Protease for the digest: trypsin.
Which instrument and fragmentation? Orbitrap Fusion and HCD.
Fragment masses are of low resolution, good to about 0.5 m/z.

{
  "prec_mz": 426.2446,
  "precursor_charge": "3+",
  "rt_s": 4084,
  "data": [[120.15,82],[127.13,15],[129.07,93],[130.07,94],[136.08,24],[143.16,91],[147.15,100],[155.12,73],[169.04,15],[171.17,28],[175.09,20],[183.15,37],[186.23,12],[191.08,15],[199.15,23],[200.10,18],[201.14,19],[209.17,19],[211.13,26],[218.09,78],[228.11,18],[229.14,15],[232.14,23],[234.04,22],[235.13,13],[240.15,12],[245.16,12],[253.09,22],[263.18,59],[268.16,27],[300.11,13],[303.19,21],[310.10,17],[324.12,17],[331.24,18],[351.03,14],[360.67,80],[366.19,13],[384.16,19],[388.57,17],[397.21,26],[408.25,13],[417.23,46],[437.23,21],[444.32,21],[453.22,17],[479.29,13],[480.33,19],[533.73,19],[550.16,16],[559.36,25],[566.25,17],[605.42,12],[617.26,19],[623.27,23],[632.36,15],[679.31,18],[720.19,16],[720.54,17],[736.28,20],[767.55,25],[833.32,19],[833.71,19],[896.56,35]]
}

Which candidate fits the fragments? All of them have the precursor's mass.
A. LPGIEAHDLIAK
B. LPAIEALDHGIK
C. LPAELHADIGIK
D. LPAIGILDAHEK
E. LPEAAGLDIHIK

Choose A, LPGIEAHDLIAK.

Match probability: 0.99
Identified fragments: 129.07 = y1-H2O, 130.07 = y1-NH3, 147.15 = y1, 183.15 = a2, 201.14 = y2-NH3, 211.13 = b2, 218.09 = y2, 240.15 = a3, 268.16 = b3, 331.24 = y3, 384.16 = y7++, 408.25 = b8-H2O++, 417.23 = b8++, 444.32 = y4, 533.73 = y10++, 559.36 = y5, 767.55 = y7, 896.56 = y8